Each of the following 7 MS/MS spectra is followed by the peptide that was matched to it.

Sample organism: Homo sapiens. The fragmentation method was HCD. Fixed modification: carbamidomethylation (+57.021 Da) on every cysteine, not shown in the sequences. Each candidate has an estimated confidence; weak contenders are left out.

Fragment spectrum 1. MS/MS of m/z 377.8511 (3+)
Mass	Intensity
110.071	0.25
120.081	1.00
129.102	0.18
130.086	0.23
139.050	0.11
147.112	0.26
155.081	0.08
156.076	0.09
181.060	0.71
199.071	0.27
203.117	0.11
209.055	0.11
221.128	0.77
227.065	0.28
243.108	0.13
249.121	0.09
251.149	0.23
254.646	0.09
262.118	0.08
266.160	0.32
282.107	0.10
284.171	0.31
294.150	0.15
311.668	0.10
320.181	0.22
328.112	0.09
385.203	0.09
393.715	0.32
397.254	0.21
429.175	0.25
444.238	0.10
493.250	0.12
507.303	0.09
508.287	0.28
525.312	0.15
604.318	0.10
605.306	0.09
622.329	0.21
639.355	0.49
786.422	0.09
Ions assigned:
110.07	Imm-H
120.08	Imm-F
129.10	y(1)-H2O
130.09	y(1)-NH3
147.11	y(1)
221.13	int(TF-CO)
227.07	b(2)-H2O
243.11	int(NQ)
249.12	int(TF)
251.15	int(LH)
254.65	y(4)-NH3++
262.12	int(FN)
266.16	y(2)-H2O
284.17	y(2)
311.67	y(5)-NH3++
320.18	y(5)++
328.11	b(3)-H2O
385.20	y(6)-NH3++
393.72	y(6)++
397.25	y(3)
444.24	y(7)++
493.25	int(NQLH)
507.30	y(4)-H2O
508.29	y(4)-NH3
525.31	y(4)
622.33	y(5)-NH3
639.36	y(5)
786.42	y(6)
Assignment: Q[Deamidated]DTFNQLHK (confident, 99%)

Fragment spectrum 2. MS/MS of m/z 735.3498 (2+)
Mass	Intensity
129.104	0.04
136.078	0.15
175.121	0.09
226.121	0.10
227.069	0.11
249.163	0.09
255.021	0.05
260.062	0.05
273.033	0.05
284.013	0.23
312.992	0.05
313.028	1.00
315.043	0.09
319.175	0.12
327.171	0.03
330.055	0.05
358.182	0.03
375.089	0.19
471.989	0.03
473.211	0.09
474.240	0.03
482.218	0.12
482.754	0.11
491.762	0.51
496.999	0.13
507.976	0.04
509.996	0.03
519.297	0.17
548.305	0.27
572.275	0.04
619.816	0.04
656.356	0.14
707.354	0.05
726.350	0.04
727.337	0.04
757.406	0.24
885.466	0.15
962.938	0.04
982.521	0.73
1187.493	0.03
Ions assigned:
175.12	y(1)
226.12	int(PQ)
319.18	y(3)
327.17	int(PQT)
482.75	y(9)-H2O++
491.76	y(9)++
519.30	y(5)
548.31	y(10)++
656.36	y(6)
726.35	precursor-H2O++
757.41	y(7)
885.47	y(8)
982.52	y(9)
Assignment: [Acetyl]-GCDLPQTHSLGSR (confident, 99%)

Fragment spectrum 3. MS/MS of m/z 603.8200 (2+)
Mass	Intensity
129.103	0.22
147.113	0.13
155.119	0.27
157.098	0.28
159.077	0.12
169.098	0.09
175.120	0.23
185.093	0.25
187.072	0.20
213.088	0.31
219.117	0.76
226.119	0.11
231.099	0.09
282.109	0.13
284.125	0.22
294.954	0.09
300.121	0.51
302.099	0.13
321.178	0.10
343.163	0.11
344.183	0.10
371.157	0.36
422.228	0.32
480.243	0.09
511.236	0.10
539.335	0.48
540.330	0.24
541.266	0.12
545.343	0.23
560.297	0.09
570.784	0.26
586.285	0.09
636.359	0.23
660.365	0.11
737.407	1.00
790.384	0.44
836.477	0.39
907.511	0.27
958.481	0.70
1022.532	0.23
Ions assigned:
129.10	y(1)-H2O
147.11	y(1)
157.10	a(2)
159.08	int(DA-CO)
185.09	b(2)
187.07	int(DA)
213.09	int(PD)
282.11	b(3)-H2O
284.13	int(PDA)
300.12	b(3)
321.18	y(3)
343.16	a(4)
371.16	b(4)
422.23	y(4)
560.30	y(11)++
636.36	y(6)
737.41	y(7)
836.48	y(8)
907.51	y(9)
1022.53	y(10)
Assignment: SPDAVTTITSSK (probable, 90%)

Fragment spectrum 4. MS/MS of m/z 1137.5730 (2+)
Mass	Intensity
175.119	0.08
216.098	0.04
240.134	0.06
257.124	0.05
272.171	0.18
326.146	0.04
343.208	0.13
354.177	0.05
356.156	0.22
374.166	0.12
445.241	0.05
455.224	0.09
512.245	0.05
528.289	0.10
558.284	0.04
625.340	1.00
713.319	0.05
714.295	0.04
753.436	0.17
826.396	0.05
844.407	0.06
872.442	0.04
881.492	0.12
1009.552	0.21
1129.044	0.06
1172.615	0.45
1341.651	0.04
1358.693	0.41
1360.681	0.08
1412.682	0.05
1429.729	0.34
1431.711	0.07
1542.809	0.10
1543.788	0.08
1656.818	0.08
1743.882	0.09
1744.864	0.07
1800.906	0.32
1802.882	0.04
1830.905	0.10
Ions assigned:
175.12	y(1)
216.10	int(QS)
257.12	int(QQ)
272.17	y(2)
343.21	y(3)
354.18	int(PGQA)
528.29	y(5)
625.34	y(6)
753.44	y(7)
872.44	y(15)++
881.49	y(8)
1009.55	y(9)
1129.04	precursor-NH3++
1172.62	y(10)
1358.69	y(11)
1429.73	y(12)
1542.81	y(13)
1743.88	y(15)
1830.91	y(16)
Assignment: [Acetyl]-SQSVSSNLAWYQQKPGQAPR (probable, 90%)

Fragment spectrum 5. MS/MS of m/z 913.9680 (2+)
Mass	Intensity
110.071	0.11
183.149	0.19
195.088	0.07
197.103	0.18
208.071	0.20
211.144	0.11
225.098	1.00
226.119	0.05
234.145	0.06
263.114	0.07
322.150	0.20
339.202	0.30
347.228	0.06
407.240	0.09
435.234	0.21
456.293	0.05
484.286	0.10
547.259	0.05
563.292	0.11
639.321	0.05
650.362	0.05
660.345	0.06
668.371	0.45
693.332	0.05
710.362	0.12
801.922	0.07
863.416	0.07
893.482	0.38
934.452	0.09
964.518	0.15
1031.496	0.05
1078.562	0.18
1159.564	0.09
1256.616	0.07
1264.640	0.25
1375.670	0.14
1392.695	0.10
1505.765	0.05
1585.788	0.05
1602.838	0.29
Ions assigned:
110.07	Imm-H
183.15	int(PI-CO)
197.10	a(2)
211.14	int(PI)
225.10	b(2)
226.12	int(PQ)
234.15	y(2)
322.15	b(3)
339.20	int(PIQ)
347.23	y(3)
407.24	a(4)
435.23	b(4)
484.29	y(4)
547.26	int(PQPSH)
563.29	b(5)
639.32	int(PIQWN)
650.36	y(6)-H2O
660.35	int(PQPSHI)
668.37	y(6)
710.36	int(PIQWNA)
801.92	y(14)++
863.42	b(7)
893.48	y(8)
934.45	b(8)
964.52	y(9)
1031.50	b(9)
1078.56	y(10)
1159.56	b(10)
1256.62	b(11)
1264.64	y(11)
1375.67	y(12)-NH3
1392.70	y(12)
1602.84	y(14)
Assignment: SHPIQWNAPQPSHISK (confident, 99%)

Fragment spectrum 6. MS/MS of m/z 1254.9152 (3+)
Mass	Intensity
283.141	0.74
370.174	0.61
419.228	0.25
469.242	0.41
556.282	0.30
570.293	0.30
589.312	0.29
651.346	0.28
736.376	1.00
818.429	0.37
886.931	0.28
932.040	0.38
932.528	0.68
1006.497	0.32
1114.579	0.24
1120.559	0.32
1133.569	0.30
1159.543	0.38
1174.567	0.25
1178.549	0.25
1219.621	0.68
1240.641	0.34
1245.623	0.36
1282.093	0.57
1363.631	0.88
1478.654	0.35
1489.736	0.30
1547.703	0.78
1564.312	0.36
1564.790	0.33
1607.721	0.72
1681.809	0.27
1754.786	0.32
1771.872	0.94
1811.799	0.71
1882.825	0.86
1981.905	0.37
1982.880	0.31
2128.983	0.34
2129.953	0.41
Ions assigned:
283.14	int(PNA)
370.17	int(SPNA)
419.23	y(4)
469.24	int(PNAVS)
556.28	y(5)
570.29	b(6)
651.35	b(7)-H2O
1006.50	y(9)
1178.55	y(11)
1282.09	y(25)++
1363.63	y(14)
1478.65	y(15)
1547.70	y(30)++
1607.72	y(16)
1754.79	y(17)
1811.80	y(18)
1882.83	y(19)
1981.91	y(20)
2128.98	y(21)
Assignment: SISPNAVSAEEDGYTLFVAGFEDGGAGDSLSYHSGQK (probable, 90%)

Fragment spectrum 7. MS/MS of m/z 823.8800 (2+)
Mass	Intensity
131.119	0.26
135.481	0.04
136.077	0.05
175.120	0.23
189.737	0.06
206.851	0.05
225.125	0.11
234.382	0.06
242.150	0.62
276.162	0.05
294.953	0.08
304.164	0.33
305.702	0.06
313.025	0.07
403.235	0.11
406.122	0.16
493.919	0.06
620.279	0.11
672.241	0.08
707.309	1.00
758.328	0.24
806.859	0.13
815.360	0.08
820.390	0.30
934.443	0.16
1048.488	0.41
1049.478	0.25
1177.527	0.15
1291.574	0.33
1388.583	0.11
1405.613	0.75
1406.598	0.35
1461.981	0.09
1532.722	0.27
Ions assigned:
225.13	b(2)-NH3
242.15	b(2)
620.28	y(5)
707.31	y(6)
758.33	y(13)-H2O++
815.36	precursor-NH3++
820.39	y(7)
934.44	y(8)
1048.49	y(9)
1177.53	y(10)
1291.57	y(11)
1388.58	y(12)-NH3
1405.61	y(12)
Assignment: LQNNENNISCVERG (probable, 90%)